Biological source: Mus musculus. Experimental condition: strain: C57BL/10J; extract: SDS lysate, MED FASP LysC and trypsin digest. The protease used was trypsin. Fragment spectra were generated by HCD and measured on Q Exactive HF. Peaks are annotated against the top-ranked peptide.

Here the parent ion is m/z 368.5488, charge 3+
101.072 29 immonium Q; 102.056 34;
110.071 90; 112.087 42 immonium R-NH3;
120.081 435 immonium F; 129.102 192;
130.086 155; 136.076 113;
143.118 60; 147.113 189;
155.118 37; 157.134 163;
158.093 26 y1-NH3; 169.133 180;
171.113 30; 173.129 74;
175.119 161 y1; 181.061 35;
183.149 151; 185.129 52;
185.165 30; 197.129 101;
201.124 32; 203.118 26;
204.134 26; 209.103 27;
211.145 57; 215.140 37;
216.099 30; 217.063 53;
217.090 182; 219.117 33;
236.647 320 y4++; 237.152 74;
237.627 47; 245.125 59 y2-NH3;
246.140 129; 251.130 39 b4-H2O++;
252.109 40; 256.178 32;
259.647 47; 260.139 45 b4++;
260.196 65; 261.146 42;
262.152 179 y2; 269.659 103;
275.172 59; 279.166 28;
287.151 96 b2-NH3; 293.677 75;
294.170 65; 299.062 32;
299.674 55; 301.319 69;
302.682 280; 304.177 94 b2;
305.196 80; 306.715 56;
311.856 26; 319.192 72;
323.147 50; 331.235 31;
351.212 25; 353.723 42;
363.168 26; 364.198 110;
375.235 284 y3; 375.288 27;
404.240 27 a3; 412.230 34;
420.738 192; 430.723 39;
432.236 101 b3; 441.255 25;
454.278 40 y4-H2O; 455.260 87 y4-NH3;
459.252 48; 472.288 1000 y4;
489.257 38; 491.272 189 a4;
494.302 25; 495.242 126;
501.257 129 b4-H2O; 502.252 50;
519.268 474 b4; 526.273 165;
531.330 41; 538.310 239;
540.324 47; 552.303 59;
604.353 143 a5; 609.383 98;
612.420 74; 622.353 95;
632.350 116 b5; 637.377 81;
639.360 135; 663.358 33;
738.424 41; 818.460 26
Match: FRQSLPLSR
ID confidence: very strong, 99%
Runners-up: none
Elemental formula: C49H82N16O13
Precursor mass error: -0.1 ppm
Source protein: SRC kinase signaling inhibitor 1 (Srcin1, Q9QWI6)
Protein's organism: Mus musculus
Observed mass: 1102.625 Da